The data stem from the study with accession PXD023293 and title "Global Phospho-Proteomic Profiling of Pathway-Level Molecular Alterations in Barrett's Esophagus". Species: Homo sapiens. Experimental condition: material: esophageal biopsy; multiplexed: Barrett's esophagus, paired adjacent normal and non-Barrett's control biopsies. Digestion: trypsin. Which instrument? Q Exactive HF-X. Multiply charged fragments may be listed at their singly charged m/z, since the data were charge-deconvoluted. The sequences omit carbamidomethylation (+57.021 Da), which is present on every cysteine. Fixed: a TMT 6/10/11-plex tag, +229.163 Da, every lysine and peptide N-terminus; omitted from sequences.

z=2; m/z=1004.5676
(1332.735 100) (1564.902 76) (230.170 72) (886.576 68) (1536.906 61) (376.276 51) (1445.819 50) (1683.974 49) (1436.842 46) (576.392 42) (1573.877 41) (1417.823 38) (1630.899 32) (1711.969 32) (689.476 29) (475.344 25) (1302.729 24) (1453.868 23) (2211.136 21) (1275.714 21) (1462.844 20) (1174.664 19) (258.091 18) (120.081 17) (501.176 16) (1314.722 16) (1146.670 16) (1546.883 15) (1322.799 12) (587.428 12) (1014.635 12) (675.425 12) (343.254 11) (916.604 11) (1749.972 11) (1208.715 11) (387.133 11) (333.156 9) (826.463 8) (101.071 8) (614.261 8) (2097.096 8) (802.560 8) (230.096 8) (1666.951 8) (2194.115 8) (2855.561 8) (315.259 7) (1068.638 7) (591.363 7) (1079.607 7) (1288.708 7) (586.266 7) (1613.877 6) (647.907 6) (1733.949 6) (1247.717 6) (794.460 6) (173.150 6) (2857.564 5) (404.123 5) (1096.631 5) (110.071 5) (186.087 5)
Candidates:
#1 KLADQCTGLQGFLV - firm, 99%
Modifications: only the fixed ones; Molecular formula: C84[13C]8H152N20[15N]2O25S; Theoretical neutral mass: 2007.1229 Da; Error: -1.1 ppm; Share of listed intensity explained: 41%; Backbone bonds with an ion: 9 of 13; Observed mass: 2007.121 Da; Peptide ends: one end was not made by the enzyme
Peak labels:
(1332.735 100) [b8] (1564.902 76) [unassigned] (230.170 72) [whole tag] (886.576 68) [b4] (1536.906 61) [unassigned] (376.276 51) [unassigned] (1445.819 50) [b9] (1683.974 49) [unassigned] (1436.842 46) [unassigned] (576.392 42) [unassigned] (1573.877 41) [b10] (1417.823 38) [a9] (1630.899 32) [b11] (1711.969 32) [unassigned] (689.476 29) [unassigned] (475.344 25) [unassigned] (1302.729 24) [unassigned] (1453.868 23) [unassigned] (2211.136 21) [unassigned] (1275.714 21) [b7] (1462.844 20) [unassigned] (1174.664 19) [b6] (258.091 18) [unassigned] (120.081 17) [immonium F] (501.176 16) [unassigned] (1314.722 16) [b8-H2O] (1146.670 16) [a6] (1546.883 15) [unassigned] (1322.799 12) [unassigned] (587.428 12) [b1] (1014.635 12) [b5] (675.425 12) [unassigned] (343.254 11) [unassigned] (916.604 11) [unassigned] (1749.972 11) [unassigned] (1208.715 11) [unassigned] (387.133 11) [unassigned] (333.156 9) [internal-QGF] (826.463 8) [unassigned] (101.071 8) [immonium Q] (614.261 8) [unassigned] (2097.096 8) [unassigned] (802.560 8) [unassigned] (230.096 8) [unassigned] (1666.951 8) [unassigned] (2194.115 8) [unassigned] (2855.561 8) [unassigned] (315.259 7) [unassigned] (1068.638 7) [unassigned] (591.363 7) [unassigned] (1079.607 7) [unassigned] (1288.708 7) [unassigned] (586.266 7) [unassigned] (1613.877 6) [b11-NH3] (647.907 6) [unassigned] (1733.949 6) [unassigned] (1247.717 6) [a7] (794.460 6) [unassigned] (173.150 6) [unassigned] (2857.564 5) [unassigned] (404.123 5) [internal-DQC] (1096.631 5) [unassigned] (110.071 5) [unassigned] (186.087 5) [unassigned]